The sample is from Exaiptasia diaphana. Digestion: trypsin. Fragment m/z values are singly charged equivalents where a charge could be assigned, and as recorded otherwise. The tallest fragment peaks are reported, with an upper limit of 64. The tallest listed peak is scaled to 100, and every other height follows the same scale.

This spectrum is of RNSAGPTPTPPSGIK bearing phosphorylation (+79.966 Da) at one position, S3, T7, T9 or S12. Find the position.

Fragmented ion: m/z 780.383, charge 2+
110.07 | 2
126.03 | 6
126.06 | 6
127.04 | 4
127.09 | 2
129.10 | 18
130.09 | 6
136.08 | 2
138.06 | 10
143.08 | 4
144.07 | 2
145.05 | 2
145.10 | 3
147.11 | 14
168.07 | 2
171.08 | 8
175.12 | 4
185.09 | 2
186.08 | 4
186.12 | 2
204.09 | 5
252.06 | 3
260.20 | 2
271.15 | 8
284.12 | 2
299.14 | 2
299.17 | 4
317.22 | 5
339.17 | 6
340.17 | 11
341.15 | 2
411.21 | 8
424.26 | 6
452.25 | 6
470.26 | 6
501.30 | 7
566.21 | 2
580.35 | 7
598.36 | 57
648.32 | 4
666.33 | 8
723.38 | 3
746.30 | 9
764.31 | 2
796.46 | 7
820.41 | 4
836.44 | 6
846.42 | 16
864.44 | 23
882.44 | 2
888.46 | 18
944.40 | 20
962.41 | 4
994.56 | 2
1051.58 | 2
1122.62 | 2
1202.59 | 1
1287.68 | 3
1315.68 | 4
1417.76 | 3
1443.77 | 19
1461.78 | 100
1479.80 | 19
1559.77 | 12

Modification site S3, peptide RNS(ph)AGPTPTPPSGIK. It is S3, and not T7, that fits b_5 at 566.21, y_11 at 1051.58 and y_12 at 1122.62. The modification must be on S3, not on T9, to fit b_5 at 566.21, b_7 at 764.31 and y_8 at 796.46. S3 accounts for y_5 at 501.30, y_6 at 598.36 and y_8 at 796.46, which S12 cannot do.

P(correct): 0.99
Interpreted peaks:
mz,ion
129.10,y_1-H2O
130.09,y_1-NH3
147.11,y_1
260.20,y_2
271.15,b_2
317.22,y_3
339.17,int PPSG
340.17,b_3-H3PO4
411.21,b_4-H3PO4
452.25,int PPSGI
501.30,y_5
566.21,b_5
580.35,y_6-H2O
598.36,y_6
666.33,b_7-H3PO4
746.30,b_7-H2O
764.31,b_7
796.46,y_8
864.44,b_9-H3PO4
944.40,b_9-H2O
962.41,b_9
994.56,y_10
1051.58,y_11
1122.62,y_12
1202.59,b_13-H3PO4
1315.68,b_14-H3PO4
1559.77,prec